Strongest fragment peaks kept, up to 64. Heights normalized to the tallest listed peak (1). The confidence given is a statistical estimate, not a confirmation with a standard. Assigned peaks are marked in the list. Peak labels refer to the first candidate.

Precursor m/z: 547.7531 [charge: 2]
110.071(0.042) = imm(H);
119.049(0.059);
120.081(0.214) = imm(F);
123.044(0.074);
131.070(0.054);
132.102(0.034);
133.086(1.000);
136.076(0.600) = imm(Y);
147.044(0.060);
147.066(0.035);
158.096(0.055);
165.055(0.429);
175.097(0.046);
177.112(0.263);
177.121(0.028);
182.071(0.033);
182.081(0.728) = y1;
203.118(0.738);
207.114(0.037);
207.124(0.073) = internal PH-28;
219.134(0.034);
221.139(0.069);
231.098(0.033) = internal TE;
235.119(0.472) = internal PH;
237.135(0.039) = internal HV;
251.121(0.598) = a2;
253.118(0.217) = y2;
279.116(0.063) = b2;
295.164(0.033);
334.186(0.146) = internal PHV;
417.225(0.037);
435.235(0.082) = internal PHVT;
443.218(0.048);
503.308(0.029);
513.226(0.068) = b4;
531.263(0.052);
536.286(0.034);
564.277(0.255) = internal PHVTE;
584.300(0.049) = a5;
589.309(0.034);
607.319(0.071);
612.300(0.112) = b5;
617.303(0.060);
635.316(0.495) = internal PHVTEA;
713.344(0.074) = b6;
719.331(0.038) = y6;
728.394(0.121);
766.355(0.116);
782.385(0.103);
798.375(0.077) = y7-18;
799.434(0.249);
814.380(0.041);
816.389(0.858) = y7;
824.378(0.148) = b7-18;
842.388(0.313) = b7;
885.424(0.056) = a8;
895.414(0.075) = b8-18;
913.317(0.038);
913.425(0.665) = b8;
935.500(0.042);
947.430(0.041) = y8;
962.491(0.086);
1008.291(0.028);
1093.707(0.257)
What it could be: {"FMPHVTEAY": "very strong"}
Chemical formula: C51H71N11O14S; Monoisotopic mass: 1093.4903 Da; Intensity explained: 59%; From protein: Ubiquitin-like modifier-activating enzyme 7 (UBA7, P41226); Location: 574-582; Taxon: Homo sapiens; Precursor neutral mass: 1093.492 Da; Residues the ladder does not order: none

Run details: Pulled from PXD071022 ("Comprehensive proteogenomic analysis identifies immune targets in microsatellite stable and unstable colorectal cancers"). Sample species: Homo sapiens. The sample: material: primary tumor tissue (colon); clinical group: colorectal adenocarcinoma; extract: HLA class I peptides (W6/32 immunoprecipitation). The workflow contained no protease digestion step. The experiment used Orbitrap Ascend as its mass spectrometer.